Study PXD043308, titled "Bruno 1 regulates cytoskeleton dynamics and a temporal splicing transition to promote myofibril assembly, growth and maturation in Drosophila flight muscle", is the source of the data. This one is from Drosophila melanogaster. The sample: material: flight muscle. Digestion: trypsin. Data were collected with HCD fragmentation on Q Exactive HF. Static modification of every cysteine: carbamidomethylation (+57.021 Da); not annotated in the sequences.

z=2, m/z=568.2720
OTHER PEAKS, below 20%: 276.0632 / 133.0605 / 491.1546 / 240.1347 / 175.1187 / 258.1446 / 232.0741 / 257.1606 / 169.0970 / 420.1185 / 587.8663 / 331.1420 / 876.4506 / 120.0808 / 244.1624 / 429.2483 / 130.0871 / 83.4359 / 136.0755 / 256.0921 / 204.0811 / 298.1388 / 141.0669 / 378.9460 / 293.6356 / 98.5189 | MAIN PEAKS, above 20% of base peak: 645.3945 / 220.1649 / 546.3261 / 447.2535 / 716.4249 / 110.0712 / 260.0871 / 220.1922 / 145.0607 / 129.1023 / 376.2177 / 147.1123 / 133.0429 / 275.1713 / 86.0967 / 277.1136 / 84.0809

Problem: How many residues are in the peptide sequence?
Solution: Peptide length = 11 residues.

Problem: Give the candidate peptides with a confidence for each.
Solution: SGDCAVVATQK 99%

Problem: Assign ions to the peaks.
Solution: 147.1123 (y1), 275.1713 (y2), 376.2177 (y3), 447.2535 (y4), 546.3261 (y5), 645.3945 (y6), 716.4249 (y7), 876.4506 (y8), 145.0607 (b2), 260.0871 (b3), 420.1185 (b4), 491.1546 (b5), 129.1023 (y1-H2O), 130.0871 (y1-NH3), 257.1606 (y2-H2O), 258.1446 (y2-NH3), 429.2483 (y4-H2O), 204.0811 (internal CA-CO), 232.0741 (internal CA), 276.0632 (internal DC), 331.1420 (internal CAV), 84.0809 (imm(K-NH3)), 133.0429 (imm(C(cam)))

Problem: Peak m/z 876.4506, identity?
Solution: m/z 876.4506 is identified as y8, representing the last 8 residues (CAVVATQK), charge 1+.